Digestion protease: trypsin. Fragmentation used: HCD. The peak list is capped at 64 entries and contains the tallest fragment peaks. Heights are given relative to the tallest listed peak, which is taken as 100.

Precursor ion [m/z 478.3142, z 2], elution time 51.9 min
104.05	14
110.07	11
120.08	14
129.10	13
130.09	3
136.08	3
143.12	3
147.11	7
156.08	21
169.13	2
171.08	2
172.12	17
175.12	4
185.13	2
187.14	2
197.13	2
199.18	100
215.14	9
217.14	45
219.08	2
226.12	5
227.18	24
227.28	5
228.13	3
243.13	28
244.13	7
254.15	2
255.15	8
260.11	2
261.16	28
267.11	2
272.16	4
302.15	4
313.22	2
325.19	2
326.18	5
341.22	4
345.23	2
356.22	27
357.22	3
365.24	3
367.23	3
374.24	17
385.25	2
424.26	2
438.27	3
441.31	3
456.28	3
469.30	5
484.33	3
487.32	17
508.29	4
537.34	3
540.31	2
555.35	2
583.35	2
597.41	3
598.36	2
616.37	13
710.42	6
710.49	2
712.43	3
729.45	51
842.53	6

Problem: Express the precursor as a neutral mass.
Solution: The neutral mass is 954.614 Da, from (m/z − 1.00728) × 2.

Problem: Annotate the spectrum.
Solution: 129.10 (y1-18), 130.09 (y1-17), 147.11 (y1), 199.18 (a2), 215.14 (internal LE-28), 227.18 (b2), 228.13 (internal LN), 243.13 (internal LE), 244.13 (y2-17), 261.16 (y2), 341.22 (internal LLN), 356.22 (internal ILE), 357.22 (y3-17), 374.24 (y3), 441.31 (a4), 469.30 (b4), 487.32 (y4), 598.36 (y5-18), 616.37 (y5), 712.43 (y6-17), 729.45 (y6), 842.53 (y7)

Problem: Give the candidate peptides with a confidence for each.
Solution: LILELLNK 0.99

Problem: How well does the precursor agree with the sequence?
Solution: theoretical_mz=478.3130; error=+2.6 ppm.

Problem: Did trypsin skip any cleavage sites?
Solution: No.